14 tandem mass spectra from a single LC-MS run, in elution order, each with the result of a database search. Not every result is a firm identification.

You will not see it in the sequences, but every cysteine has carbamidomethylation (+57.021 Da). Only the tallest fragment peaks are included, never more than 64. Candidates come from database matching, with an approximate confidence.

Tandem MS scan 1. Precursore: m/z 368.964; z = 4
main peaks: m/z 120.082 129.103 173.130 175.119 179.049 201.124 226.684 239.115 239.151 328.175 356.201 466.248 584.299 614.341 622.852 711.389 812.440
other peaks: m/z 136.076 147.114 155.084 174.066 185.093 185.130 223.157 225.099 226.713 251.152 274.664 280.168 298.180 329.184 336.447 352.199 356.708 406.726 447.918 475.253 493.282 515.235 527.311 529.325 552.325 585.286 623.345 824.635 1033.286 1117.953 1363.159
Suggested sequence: LPSLLHTPSSHKR
Est. probability: 0.99
Peaks accounted for: y1 = 175.119, b3-18 = 280.168, b3 = 298.180, int LHT = 352.199, y6(2+) = 356.201, y7(2+) = 406.726, y8-18(2+) = 466.248, y8(2+) = 475.253, y4 = 527.311, y5 = 614.341, y11-18(2+) = 622.852, y11-17(2+) = 623.345, y6 = 711.389, y7 = 812.440

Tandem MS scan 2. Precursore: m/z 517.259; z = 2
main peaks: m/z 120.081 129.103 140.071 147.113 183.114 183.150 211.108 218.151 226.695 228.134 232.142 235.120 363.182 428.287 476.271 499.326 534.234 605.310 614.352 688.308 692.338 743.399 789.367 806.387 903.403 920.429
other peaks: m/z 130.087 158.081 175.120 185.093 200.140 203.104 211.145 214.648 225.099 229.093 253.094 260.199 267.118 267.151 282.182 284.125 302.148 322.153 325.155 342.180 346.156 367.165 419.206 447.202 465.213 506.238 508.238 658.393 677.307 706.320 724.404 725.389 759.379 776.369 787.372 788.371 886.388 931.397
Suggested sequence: LNNSELMGR
Est. probability: 0.99
Peaks accounted for: y1 = 175.120, a2 = 200.140, b2-17 = 211.108, b2 = 228.134, y2 = 232.142, b3-17 = 325.155, b3 = 342.180, y3-17 = 346.156, y3 = 363.182, y4 = 476.271, y5 = 605.310, y6 = 692.338, y7-18 = 788.371, y7-17 = 789.367, y7 = 806.387, y8-17 = 903.403, y8 = 920.429
Further peaks fit a co-eluting peptide: ETPHSPGVEDAPIAK (3+), giving y1 = 147.113, y2 = 218.151, y4 = 428.287, b4 = 465.213, y5 = 499.326, y6 = 614.352, b7 = 706.320, y7 = 743.399

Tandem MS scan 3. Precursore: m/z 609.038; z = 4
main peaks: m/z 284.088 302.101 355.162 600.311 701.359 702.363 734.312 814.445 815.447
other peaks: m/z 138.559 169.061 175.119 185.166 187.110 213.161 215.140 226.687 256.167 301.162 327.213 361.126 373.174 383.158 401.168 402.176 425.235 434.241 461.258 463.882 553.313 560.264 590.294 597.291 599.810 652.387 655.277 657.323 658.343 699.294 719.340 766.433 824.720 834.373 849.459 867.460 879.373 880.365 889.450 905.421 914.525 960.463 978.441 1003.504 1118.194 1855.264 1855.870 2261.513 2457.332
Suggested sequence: AVRPEVNTVASSDEVCDGDREK
Est. probability: 0.90
Peaks accounted for: b3 = 327.213, b8-18(2+) = 425.235, b8(2+) = 434.241, b5 = 553.313, b6 = 652.387, y11(2+) = 655.277, y6 = 719.340, y13(2+) = 734.312, b7 = 766.433, y15(2+) = 834.373, b8-18 = 849.459, y7 = 879.373, y8 = 978.441

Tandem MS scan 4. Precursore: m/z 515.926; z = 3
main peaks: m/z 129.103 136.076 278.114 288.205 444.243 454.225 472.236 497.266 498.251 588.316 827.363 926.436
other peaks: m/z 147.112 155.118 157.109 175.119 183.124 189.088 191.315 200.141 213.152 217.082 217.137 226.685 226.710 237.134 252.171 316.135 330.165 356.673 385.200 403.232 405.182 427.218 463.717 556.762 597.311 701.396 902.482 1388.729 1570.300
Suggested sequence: TKYNLVDDGHDLR
Est. probability: 0.99
Peaks accounted for: imm Y = 136.076, y1-18 = 157.109, y1 = 175.119, y2 = 288.205, y6(2+) = 356.673, y3 = 403.232, y7-18(2+) = 405.182, y8(2+) = 463.717, y5 = 597.311, b6-18 = 701.396, y7 = 827.363, y8 = 926.436

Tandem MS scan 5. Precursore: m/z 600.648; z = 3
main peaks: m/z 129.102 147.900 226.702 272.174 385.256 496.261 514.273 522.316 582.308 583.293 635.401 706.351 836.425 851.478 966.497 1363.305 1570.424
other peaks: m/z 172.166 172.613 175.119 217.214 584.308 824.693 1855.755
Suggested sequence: KSEDFVKDSELHLPR
Est. probability: 0.99
Peaks accounted for: y1 = 175.119, y2 = 272.174, y3 = 385.256, y4 = 522.316, y5 = 635.401, b6 = 706.351, y14(2+) = 836.425, y7 = 851.478, y8 = 966.497

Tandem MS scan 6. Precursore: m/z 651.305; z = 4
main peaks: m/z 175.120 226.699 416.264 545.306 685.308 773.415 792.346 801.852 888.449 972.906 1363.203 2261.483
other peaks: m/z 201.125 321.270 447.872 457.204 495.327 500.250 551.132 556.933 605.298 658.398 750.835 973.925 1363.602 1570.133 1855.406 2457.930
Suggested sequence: IRDDKEWHECMTLDDLEQLR
Est. probability: 0.90
Peaks accounted for: y1 = 175.120, y3 = 416.264, b10(3+) = 457.204, b4 = 500.250, y4 = 545.306, b9(2+) = 605.298, y5 = 658.398, b10(2+) = 685.308, b11(2+) = 750.835, y6 = 773.415, b12-18(2+) = 792.346, y7 = 888.449, b15(2+) = 972.906

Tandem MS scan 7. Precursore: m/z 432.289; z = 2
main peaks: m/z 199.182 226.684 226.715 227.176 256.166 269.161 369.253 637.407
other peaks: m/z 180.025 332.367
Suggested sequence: IIPAPKPK
Est. probability: 0.60
Peaks accounted for: a2 = 199.182, b2 = 227.176, y6 = 637.407

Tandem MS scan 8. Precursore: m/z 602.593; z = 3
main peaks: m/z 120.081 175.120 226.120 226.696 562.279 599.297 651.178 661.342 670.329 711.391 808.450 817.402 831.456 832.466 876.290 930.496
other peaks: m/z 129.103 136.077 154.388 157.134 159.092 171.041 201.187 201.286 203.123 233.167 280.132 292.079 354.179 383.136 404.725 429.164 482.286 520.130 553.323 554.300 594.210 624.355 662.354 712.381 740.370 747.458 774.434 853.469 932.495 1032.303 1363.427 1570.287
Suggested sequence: MCDEDPQLFAYNFR
Est. probability: 0.99
Peaks accounted for: imm F = 120.081, imm Y = 136.077, y1 = 175.120, int PQ = 226.120, b2 = 292.079, y4 = 599.297, b5 = 651.178, y5 = 670.329, y6 = 817.402, b7 = 876.290, y7 = 930.496
Further peaks fit a co-eluting peptide: SPGAQLWLFPSAAGLHR (3+), giving y4 = 482.286, y5 = 553.323, b6 = 554.300, y7 = 711.391, y8 = 808.450

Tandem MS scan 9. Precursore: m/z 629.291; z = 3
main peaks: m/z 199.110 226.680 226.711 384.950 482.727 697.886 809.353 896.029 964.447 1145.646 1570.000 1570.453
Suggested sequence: ICQRYDQLM[Oxidation]EAWEK
Est. probability: 0.60
Peaks accounted for: b7(2+) = 482.727, y6 = 809.353, b7 = 964.447

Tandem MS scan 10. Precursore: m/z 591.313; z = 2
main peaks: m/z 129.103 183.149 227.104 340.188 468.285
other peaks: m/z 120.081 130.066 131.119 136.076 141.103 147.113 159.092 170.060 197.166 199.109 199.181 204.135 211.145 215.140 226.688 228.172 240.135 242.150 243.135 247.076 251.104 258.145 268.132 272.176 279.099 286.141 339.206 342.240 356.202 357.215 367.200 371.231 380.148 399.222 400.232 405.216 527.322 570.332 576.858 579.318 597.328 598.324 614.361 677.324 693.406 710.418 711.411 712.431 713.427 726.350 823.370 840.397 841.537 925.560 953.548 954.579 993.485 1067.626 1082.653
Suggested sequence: LQYYSANPLL
Est. probability: 0.90
Peaks accounted for: imm Y = 136.076, b2 = 242.150, y3 = 342.240, b3 = 405.216, y5 = 527.322, y6-17 = 597.328, b6 = 726.350, b7-17 = 823.370, b7 = 840.397

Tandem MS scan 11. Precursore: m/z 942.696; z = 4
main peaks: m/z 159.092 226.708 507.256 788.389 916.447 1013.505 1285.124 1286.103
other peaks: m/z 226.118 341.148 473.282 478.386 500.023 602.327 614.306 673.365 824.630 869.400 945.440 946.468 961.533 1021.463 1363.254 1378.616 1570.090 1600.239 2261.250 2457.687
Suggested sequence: LDKPCPAYVEPMTVVCHLEGSGQWPQDAEAVQR
Est. probability: 0.90
Peaks accounted for: imm W = 159.092, int PQ = 226.118, int PQD = 341.148, y4 = 473.282, y9(2+) = 507.256, y5 = 602.327, b5 = 614.306, y6 = 673.365, y7 = 788.389, y8 = 916.447, b8 = 945.440, y9 = 1013.505

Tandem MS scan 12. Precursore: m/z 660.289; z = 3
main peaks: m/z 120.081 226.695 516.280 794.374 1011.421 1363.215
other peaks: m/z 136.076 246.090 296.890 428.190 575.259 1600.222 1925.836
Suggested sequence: GGMMSIFLMGCYDPGSQK
Est. probability: 0.60
Peaks accounted for: imm F = 120.081, imm Y = 136.076, b3 = 246.090, y5 = 516.280, y7 = 794.374, y9 = 1011.421

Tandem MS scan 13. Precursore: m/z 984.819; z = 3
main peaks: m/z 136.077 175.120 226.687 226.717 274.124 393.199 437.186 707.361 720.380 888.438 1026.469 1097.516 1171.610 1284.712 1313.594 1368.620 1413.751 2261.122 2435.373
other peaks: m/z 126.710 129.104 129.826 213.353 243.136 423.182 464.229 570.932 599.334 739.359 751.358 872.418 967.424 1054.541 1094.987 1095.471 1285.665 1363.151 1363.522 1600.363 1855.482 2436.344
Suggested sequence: KEIEVDSSPSVLEILDTAGTEQFASMR
Est. probability: 0.90
Peaks accounted for: y1 = 175.120, y3 = 393.199, int FASM = 437.186, y4 = 464.229, b5 = 599.334, b13(2+) = 707.361, y6 = 739.359, b8 = 888.438, y9 = 1026.469, y10 = 1097.516, b11 = 1171.610, y12 = 1313.594

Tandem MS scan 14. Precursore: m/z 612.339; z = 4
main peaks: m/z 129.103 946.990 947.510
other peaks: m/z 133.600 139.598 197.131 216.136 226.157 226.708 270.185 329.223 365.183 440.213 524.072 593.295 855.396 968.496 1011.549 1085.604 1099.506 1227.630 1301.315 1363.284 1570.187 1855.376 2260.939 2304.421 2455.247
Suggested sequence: SKLPKPVQDLIKMIFDVESMK
Est. probability: 0.90
Peaks accounted for: y1-18 = 129.103, b2 = 216.136, b3 = 329.223, y3 = 365.183, int PVQD = 440.213, y5 = 593.295, y7 = 855.396, y16(2+) = 946.990, y9 = 1099.506, y10 = 1227.630

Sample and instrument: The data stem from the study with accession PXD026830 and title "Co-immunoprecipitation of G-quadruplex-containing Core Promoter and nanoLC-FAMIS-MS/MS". Organism of origin: Homo sapiens. The study asks how G-quadruplex structures in core promoter DNA influence transcription by identifying nuclear proteins that bind a biotin-labeled G4-forming core promoter DNA. Pull-downs with HEK293T nuclear extract were done with or without the G4-stabilizing ligand TMPyP4 (20 µM). Recorded for this sample: strain: HEK293T; material: nuclear extract; extract: pull-down with biotinylated G4-containing core promoter DNA; treatment: vehicle (DMSO). The digestion used trypsin. Spectra from Orbitrap Exploris 480, fragmentation method HCD.